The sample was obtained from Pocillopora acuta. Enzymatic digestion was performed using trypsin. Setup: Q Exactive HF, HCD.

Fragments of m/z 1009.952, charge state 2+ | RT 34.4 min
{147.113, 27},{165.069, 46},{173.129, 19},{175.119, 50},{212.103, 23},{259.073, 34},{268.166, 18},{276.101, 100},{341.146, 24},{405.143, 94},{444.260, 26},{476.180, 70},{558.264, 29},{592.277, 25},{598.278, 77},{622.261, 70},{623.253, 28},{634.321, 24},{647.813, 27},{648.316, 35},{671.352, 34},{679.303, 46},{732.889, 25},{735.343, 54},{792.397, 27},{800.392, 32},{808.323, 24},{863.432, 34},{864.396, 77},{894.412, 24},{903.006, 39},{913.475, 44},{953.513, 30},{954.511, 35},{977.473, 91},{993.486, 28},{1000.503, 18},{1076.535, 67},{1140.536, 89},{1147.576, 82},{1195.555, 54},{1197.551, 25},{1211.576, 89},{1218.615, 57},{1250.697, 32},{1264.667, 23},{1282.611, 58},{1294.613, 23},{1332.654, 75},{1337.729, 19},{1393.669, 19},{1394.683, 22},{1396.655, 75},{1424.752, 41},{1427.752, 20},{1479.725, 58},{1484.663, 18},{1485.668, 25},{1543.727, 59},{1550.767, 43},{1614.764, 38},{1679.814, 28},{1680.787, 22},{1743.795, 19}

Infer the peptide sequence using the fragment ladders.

A precursor at m/z 1009.952 with charge 2+ means a neutral mass of 2017.889 Da.

Here is the y series, read from the C-terminus and starting from water plus a proton (19.018):
y1 175.119: +156.101 = R
y? 622.261: +447.142 = residues left unassigned
y? 735.343: +113.082 = L/I
y? 864.396: +129.053 = E
y? 977.473: +113.077 = L/I
y? 1140.536: +163.063 = Y
y? 1211.576: +71.040 = A
y? 1282.611: +71.035 = A
y? 1396.655: +114.044 = N
y? 1543.727: +147.072 = F
y? 1614.764: +71.037 = A
y? 1743.795: +129.031 = E
From the last y ion up to MH+: 275.10 = a mass that would fit M(+15.99) + Q

b series, read from the N-terminus, starting from a proton (1.007):
b2 276.101: +275.094 = a mass that would fit M(+15.99) + Q
b3 405.143: +129.042 = E
b4 476.180: +71.037 = A
b5 623.253: +147.073 = F
b7 808.323: +185.070 = a mass that would fit A + N, or G + Q

That gives [275.094 Da]EAFNAAYLEL[447.142 Da]R; these steps do not settle the rest. L = Leu or Ile.

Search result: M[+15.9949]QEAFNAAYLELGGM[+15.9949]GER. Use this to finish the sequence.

Gap 275.094 -> M[+15.9949]Q (275.094)
Gap 447.142 -> GGM[+15.9949]GE (447.142)
Calculated mass 2017.887 Da; observed 2017.889 Da.

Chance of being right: 99%
Ions assigned: b2 (276.101), b3 (405.143), y9 (977.473), y11 (1211.576), y10 (1140.536), y11-CH4SO (1147.576), y8 (864.396), y13 (1396.655), y13-CH4SO (1332.654), y6 (622.261), b4 (476.180), y10-CH4SO (1076.535), y14 (1543.727), y14-CH4SO (1479.725), y12 (1282.611), y12-CH4SO (1218.615), y7 (735.343), y1 (175.119), y9-CH4SO (913.475), y15-CH4SO (1550.767), y15 (1614.764), b2-NH3 (259.073), y7-CH4SO (671.352), y8-CH4SO (800.392), y6-CH4SO (558.264), y16-CH4SO (1679.814), b5 (623.253), b7 (808.323), b3-CH4SO (341.146), b2-CH4SO (212.103), y16 (1743.795)